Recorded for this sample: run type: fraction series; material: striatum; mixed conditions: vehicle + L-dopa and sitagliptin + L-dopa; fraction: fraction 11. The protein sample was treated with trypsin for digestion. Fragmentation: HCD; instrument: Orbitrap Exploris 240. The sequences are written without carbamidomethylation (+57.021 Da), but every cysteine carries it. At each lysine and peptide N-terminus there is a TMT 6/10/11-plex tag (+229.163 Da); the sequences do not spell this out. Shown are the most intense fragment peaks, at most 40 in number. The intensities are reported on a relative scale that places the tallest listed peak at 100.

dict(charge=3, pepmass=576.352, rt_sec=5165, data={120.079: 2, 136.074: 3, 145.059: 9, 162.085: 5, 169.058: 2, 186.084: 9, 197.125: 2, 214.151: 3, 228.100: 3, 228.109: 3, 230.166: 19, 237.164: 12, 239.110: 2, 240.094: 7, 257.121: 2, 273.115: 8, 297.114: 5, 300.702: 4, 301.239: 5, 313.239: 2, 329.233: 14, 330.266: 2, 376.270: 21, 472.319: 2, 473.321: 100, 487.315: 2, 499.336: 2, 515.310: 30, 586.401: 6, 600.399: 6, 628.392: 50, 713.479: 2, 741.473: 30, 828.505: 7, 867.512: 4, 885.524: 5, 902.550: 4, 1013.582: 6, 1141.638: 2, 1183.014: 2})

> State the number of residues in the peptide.
Residue count: 11.

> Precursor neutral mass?
The value is 1726.034 Da, the product of (m/z − 1.00728) and 3.

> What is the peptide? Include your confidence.
VWIISGQQLPK
Est. probability: 99%
Other contenders: -

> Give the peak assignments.
145.059: internal-SG, 186.084: internal-GQ, 230.166: intact tag, 237.164: y2 2+, 257.121: internal-QQ, 273.115: internal-SGQ, 301.239: a1, 329.233: b1, 376.270: y1, 473.321: y2, 487.315: a2, 515.310: b2, 586.401: y3, 600.399: a3, 628.392: b3, 713.479: a4, 741.473: b4, 828.505: b5, 867.512: b6-H2O, 885.524: b6, 1013.582: b7, 1141.638: b8

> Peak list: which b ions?
b1, b2, b3, b4, b5, b6, b7 and b8.

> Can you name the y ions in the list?
y1, y2 and y3.

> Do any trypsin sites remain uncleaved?
There are none.